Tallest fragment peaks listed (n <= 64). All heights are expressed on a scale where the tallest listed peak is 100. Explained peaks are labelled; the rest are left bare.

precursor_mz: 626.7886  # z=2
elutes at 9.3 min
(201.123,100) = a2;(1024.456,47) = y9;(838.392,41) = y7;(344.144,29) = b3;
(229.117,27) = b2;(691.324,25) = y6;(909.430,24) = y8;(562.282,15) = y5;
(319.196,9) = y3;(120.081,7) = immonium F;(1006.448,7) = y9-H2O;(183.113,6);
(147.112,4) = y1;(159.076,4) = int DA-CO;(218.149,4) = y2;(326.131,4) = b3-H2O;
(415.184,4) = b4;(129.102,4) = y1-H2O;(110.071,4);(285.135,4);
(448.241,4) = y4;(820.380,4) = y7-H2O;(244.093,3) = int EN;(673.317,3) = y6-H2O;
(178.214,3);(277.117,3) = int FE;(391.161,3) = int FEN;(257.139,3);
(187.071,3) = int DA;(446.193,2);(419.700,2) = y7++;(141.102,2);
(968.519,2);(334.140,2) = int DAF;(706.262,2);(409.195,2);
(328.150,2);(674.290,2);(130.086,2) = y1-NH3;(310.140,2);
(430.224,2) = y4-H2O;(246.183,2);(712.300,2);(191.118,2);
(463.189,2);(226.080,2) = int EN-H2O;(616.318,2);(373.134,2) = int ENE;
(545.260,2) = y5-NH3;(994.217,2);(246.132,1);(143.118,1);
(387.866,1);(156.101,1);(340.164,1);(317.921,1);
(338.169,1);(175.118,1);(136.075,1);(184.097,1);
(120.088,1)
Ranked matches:
* DLDAFENETAK 99%
Formula: C53H81N13O22
Theoretical neutral mass: 1251.5619 Da
Explained intensity: 87%
Cleavages seen: 9 of 10
Order not fixed by the main ion series: D1-L2

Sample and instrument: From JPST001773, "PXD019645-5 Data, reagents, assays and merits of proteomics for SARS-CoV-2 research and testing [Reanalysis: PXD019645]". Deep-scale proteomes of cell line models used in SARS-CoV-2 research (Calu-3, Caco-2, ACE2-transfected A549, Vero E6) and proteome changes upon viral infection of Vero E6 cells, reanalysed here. Digest: trypsin. Measured on Orbitrap Fusion Lumos.